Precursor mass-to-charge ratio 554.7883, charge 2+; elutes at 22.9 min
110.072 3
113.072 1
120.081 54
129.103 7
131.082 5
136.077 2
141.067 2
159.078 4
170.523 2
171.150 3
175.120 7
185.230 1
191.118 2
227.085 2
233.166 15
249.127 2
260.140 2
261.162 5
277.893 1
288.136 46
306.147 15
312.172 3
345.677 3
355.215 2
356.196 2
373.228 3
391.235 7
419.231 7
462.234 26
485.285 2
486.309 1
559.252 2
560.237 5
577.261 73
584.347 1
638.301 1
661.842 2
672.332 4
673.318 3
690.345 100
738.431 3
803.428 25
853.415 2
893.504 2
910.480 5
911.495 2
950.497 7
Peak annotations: y6 at 690.345, y5 at 577.261, imm. F at 120.081, b3-H2O at 288.136, y4 at 462.234, y7 at 803.428, internal-FI-CO at 233.166, b3 at 306.147, y1 at 175.120, b4 at 419.231, y8 at 950.497, a4 at 391.235, y5-NH3 at 560.237, internal-FI at 261.162, a2 at 131.082, b2 at 159.078, y6-H2O at 672.332, y6^2+ at 345.677, y6-NH3 at 673.318, b2-H2O at 141.067, y5-H2O at 559.252, internal-TF at 249.127
Best hit: GTFIIN[Deamidated]GTER
Match confidence: 99%
PTMs: deamidation on N6
Formula: C48H77N13O17
Theoretical neutral mass: 1107.5560 Da
Share of listed intensity explained: 88%
Bonds covered: 6 of 9
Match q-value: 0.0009

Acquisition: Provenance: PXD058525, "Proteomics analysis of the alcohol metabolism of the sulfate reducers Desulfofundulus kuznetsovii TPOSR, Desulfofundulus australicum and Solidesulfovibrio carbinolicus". Experimental condition: material: cells; genotype: wild type; treatment: electron donor: ethanol; dose: 20 mM; medium: sulfate basal medium with cobalt and vitamin B12; time: mid-exponential phase. Peptides were produced with trypsin as the protease. Fragmentation was carried out by HCD, with Orbitrap Exploris 480 as the instrument.